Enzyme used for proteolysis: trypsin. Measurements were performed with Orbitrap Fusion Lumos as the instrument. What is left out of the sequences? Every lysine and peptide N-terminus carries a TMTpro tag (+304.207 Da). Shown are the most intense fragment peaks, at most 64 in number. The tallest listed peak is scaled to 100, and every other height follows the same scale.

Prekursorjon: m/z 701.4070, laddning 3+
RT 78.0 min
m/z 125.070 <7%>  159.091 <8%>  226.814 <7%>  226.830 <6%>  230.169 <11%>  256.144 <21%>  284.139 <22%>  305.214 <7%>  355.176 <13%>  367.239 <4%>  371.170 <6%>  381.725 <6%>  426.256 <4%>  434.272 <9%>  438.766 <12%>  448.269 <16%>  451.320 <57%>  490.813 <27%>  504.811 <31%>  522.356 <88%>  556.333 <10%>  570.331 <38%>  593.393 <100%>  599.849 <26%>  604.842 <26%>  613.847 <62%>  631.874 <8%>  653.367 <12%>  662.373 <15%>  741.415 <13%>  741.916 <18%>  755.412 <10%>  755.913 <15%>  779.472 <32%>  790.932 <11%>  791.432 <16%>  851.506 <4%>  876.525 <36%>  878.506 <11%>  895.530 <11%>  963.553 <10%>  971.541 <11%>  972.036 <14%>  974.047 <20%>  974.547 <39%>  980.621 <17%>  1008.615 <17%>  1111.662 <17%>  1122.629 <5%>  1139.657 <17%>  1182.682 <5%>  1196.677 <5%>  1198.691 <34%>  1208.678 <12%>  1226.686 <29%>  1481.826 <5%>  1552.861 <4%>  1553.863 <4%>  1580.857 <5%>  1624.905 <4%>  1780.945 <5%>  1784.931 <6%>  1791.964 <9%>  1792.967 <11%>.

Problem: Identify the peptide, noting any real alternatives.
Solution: {"RYLGTIMSPWAAK": 0.99}

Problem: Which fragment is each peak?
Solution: 593.393 (y3), 522.356 (y2), 613.847 (b8(2+)), 451.320 (y1), 570.331 (b7(2+)), 876.525 (y5), 1198.691 (a8), 779.472 (y4), 504.811 (b6(2+)), 1226.686 (b8), 604.842 (b8-18(2+)), 284.139 (internal-PW), 256.144 (internal-PW-28), 1111.662 (a7), 1139.657 (b7), 980.621 (a6), 1008.615 (b6), 448.269 (b5(2+)), 791.432 (b11(2+)+i), 755.913 (b10(2+)+i), 662.373 (b9(2+)), 355.176 (internal-PWA), 1208.678 (b8-18), 438.766 (y5(2+)), 653.367 (b9-18(2+)), 895.530 (b5), 790.932 (b11(2+)), 878.506 (b5-17), 963.553 (y6), 755.412 (b10(2+)), 159.091 (imm(W)), 305.214 (whole tag), 381.725 (y4-17(2+)), 371.170 (internal-SPW), 1122.629 (b7-17), 1580.857 (b11), 1553.863 (a11+i), 1552.861 (a11)